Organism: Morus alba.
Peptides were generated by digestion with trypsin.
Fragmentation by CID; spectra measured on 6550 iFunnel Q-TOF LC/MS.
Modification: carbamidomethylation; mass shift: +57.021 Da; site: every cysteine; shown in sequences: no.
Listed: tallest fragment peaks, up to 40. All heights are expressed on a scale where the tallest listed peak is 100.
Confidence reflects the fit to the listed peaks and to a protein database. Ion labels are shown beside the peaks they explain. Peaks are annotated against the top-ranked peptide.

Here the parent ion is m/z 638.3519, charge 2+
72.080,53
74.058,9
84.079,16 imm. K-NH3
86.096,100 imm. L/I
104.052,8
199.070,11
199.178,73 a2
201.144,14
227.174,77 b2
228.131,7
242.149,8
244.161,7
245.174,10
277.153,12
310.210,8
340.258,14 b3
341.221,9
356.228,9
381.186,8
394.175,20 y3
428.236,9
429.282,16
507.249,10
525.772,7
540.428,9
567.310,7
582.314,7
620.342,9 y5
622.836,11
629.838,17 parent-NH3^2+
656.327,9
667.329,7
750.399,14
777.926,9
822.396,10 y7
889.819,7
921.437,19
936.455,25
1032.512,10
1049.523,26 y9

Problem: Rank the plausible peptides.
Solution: LLLNSDLLCSK
ID confidence: very strong
Lower-ranked matches: -

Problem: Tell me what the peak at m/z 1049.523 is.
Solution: The signal at m/z 1049.523 corresponds to y9, namely the last 9 residues (LNSDLLCSK), charge 1+.

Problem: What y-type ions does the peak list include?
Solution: y3, y5, y7 and y9.